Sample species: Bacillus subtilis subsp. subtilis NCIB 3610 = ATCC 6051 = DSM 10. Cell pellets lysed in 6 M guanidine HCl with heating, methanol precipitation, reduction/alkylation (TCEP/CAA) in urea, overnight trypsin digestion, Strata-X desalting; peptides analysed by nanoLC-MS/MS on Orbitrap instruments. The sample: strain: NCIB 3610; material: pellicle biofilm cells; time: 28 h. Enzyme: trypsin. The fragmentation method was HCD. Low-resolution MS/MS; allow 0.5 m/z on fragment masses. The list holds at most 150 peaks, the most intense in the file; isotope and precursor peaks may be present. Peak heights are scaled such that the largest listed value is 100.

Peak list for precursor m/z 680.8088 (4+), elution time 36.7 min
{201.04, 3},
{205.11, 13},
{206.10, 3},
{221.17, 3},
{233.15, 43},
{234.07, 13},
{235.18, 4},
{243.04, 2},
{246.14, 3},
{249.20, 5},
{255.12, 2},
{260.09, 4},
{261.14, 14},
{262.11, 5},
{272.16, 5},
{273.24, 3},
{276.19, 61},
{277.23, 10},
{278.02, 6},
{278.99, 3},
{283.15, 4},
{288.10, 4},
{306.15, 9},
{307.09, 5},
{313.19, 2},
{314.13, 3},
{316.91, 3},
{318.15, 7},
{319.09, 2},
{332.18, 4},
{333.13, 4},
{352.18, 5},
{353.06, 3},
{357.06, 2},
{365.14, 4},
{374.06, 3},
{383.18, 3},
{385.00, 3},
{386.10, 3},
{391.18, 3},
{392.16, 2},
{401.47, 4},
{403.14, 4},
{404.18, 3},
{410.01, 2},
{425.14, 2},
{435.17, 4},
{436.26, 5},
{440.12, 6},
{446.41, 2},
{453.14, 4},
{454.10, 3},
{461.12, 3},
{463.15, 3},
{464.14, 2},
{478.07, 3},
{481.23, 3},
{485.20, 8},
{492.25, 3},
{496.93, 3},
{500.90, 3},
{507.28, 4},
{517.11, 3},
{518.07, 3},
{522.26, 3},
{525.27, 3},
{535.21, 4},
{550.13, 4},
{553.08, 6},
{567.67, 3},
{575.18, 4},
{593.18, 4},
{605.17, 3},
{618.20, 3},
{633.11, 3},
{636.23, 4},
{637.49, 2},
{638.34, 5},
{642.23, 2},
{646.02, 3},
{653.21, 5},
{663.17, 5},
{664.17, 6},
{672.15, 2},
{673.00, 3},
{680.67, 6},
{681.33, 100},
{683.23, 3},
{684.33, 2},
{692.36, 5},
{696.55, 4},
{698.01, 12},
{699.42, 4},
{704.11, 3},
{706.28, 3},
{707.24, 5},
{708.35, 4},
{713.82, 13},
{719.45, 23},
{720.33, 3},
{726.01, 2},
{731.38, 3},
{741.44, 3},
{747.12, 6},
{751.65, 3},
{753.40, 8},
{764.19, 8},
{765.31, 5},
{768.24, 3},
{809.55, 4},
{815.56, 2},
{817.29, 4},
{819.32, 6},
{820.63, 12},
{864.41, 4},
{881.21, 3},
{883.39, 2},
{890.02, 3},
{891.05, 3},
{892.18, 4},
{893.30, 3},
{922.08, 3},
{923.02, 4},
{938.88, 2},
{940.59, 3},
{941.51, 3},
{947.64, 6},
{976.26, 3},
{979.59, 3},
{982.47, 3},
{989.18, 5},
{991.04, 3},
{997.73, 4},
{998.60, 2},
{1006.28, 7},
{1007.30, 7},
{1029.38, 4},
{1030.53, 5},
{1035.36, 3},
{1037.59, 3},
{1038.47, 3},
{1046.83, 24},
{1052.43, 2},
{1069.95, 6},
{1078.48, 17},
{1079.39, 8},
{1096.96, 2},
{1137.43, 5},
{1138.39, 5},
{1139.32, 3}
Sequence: IFGFTPTNGM[Oxidation]HNIHMNQGNAMDTR
Match probability: 0.70
Could also be: IFGFTPTNGMHNIHM[Oxidation]NQGNAMDTR (prob. 0.30)
Precursor neutral mass: 2719.206 Da
Ions assigned for the leading candidate: y2 (276.19) | y3 (391.18) | y5 (593.18) | y6 (707.24) | y9 (1006.28) | y10 (1137.43) | y19+++ (719.45) | b2 (261.14) | b3 (318.15) | b6 (663.17) | a2 (233.15) | y10 13C (1138.39)